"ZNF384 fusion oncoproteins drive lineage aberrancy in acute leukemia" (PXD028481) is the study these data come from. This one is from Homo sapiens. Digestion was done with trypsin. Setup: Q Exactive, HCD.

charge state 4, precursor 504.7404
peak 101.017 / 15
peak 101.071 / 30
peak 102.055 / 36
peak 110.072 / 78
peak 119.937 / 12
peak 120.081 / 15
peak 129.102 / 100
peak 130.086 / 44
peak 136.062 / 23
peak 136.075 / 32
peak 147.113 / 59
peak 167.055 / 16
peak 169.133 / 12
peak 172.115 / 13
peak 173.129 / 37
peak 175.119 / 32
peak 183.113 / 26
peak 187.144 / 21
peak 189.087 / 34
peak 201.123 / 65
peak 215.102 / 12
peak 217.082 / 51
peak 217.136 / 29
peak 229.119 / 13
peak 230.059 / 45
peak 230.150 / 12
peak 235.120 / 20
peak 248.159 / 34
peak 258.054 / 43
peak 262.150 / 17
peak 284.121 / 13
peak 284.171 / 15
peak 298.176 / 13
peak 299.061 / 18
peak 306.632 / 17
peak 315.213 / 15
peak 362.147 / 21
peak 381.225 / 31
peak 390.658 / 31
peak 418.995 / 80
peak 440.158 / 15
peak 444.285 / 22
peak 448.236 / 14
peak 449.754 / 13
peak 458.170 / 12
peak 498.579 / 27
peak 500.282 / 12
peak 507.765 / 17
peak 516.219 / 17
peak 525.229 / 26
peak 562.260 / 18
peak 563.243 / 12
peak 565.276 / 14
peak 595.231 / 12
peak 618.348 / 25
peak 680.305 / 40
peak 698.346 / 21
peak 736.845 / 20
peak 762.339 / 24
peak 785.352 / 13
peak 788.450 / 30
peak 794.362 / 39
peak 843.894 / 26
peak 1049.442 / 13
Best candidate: LSEVDIDDDERPHNPHK
Assignment confidence: confident, 99%
PTMs: none
Monoisotopic mass: 2014.9344 Da
Precursor mass error: -1.0 ppm
Backbone bonds with an ion: 10 of 16
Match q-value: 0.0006
Source protein: Spliceosome-associated protein CWC27 homolog (CWC27, Q6UX04)
Protein positions: 144-160
Explained peaks: y1 (147.11) | y2 (284.17) | y3 (381.23) | y8++ (507.77) | y9++ (565.28) | y11++ (680.31) | y12++ (736.85) | y13++ (794.36) | y14++ (843.89) | b2 (201.12) | y1-H2O (129.10) | y1-NH3 (130.09) | y13-H2O++ (785.35) | b2-H2O (183.11) | a2 (173.13) | imm(E) (102.06) | imm(H) (110.07)